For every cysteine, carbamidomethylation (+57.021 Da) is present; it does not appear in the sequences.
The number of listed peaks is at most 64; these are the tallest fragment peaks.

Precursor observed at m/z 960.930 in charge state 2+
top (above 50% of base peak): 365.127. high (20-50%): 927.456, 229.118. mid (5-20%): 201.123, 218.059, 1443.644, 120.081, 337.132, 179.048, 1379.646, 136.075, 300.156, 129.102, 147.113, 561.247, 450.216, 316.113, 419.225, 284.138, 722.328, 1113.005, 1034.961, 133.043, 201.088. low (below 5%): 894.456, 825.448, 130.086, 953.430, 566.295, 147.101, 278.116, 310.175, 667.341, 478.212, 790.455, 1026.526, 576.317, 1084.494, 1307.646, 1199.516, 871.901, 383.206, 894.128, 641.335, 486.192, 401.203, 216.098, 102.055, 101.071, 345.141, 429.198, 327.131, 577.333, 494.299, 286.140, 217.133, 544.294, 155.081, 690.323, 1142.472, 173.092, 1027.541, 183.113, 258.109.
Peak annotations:
147.113  y1 +K
310.175  y2 +Y
494.299  y4 +AL
641.335  y5 +M[Oxidation]
1084.494  y9
1199.516  y10 +D
1443.644  y12 +PF
218.059  b2 +CG
365.127  b3 +F
478.212  b4 +L
722.328  b6 +PF
129.102  y1-H2O
130.086  y1-NH3
577.333  y5-CH4SO
1379.646  y12-CH4SO
871.901  y15-H2O 2+
133.043  a1
337.132  a3
450.216  a4
120.081  imm(F)
136.075  imm(Y)
Top candidate: CGFLPFDDDNVM[Oxidation]ALYK
Certainty: confident, 99%
Other possibilities: -
Formula: C86H125N19O27S2
Theoretical neutral mass: 1919.8434 Da
Bonds covered: 9 of 15
From protein: Maternal embryonic leucine zipper kinase (MELK, Q14680)
Organism: Homo sapiens

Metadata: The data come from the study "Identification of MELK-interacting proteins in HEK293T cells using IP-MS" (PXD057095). Sample source (organism): Homo sapiens. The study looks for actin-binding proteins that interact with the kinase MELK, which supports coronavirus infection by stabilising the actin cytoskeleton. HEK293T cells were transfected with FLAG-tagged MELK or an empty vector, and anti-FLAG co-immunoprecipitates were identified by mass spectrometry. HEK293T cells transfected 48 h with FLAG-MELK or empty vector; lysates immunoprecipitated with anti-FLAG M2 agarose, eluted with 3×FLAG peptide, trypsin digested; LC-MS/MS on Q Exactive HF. Sample conditions: strain: HEK293T; material: cell lysate; extract: anti-FLAG immunoprecipitate, 3×FLAG peptide eluate; time: 48 h after transfection. Protease used: trypsin. Setup: Q Exactive HF, HCD.